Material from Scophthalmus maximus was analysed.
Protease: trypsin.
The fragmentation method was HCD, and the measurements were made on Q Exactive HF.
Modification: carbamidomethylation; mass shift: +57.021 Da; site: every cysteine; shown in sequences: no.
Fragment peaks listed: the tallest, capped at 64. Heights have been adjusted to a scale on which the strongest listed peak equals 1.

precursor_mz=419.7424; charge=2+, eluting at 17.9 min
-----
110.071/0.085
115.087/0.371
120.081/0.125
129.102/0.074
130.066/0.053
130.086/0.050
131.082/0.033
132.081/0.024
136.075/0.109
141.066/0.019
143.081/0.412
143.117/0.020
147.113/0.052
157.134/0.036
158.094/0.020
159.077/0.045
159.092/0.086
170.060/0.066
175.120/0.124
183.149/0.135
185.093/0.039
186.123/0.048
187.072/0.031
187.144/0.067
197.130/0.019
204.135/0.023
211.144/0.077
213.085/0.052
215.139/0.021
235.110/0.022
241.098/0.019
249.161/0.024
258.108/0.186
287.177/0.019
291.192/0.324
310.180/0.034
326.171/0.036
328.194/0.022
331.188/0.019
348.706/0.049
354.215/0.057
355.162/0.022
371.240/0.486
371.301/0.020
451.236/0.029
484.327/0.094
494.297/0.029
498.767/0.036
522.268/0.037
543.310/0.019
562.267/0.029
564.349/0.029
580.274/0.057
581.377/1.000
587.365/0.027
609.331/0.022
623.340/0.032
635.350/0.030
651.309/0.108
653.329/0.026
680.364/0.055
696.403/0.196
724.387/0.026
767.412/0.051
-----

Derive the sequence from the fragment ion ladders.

Precursor m/z = 419.7424, charge = 2+, neutral mass = 837.470 Da.

y ions in order from the C-terminus, measured from water plus a proton (19.018):
y1 175.120: +156.102 = R
y3 371.240: +196.120 = a gap that could be P + V
y4 484.327: +113.087 = L/I
y5 581.377: +97.050 = P
y6 696.403: +115.026 = D
From the end of the y ladder to the whole peptide (MH+): 142.07 = a gap consistent with A + A

b series, N-terminal residue first, counted from a proton (1.007):
b2 143.081: +142.074 = a gap consistent with A + A
b3 258.108: +115.027 = D
b4 355.162: +97.054 = P

Result: [142.074]DPL[196.120]R, incomplete where a mass is shown. Any L could be I.

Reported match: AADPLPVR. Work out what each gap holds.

AA accounts for the 142.074 gap (calc. 142.074).
PV accounts for the 196.120 gap (calc. 196.121).
Peptide mass: 837.471 Da (calculated).

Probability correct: 99%
Ions assigned:
mz,ion
115.087,a2
143.081,b2
158.094,y1-NH3
159.077,internal AD-CO
175.120,y1
183.149,internal PL-CO
185.093,internal DP-CO
187.072,internal AD
197.130,internal PV
211.144,internal PL
213.085,internal DP
258.108,b3
291.192,y5^2
326.171,internal DPL
348.706,y6^2
354.215,y3-NH3
355.162,b4
371.240,y3
484.327,y4
564.349,y5-NH3
581.377,y5
696.403,y6